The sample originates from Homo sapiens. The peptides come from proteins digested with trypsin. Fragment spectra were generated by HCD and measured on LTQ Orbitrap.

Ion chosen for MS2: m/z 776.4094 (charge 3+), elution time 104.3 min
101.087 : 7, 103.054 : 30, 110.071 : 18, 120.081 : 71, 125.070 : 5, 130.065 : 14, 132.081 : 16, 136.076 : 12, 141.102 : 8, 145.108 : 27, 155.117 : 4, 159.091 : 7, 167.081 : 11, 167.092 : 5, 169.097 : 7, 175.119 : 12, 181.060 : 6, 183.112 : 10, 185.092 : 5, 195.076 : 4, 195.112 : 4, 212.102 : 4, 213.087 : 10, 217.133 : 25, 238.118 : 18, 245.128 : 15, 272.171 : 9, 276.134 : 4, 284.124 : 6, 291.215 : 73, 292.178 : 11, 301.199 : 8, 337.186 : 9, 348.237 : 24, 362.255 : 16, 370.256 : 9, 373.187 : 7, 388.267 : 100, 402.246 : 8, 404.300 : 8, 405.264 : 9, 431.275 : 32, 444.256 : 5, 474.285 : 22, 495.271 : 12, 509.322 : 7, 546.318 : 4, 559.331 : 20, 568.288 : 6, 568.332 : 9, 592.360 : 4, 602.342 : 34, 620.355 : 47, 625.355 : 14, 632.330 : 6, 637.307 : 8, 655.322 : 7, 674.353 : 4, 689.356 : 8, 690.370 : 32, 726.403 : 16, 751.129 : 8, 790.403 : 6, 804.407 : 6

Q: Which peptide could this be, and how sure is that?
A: (+144.10)-FLSQPFQVAEVFTGHM(+15.99)GK(+144.10)
Confidence: confident
Not ruled out: none close

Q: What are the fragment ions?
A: 110.071 immonium H, 120.081 immonium F, 145.108 whole tag, 291.215 y1, 292.178 b1, 348.237 y2, 373.187 int(QPF), 405.264 b2, 431.275 y3-64, 474.285 b3-18, 495.271 y3, 568.332 y4-64, 592.360 a4, 602.342 b4-18, 620.355 b4, 625.355 y5-64, 632.330 y4, 689.356 y5, 726.403 y6-64, 790.403 y6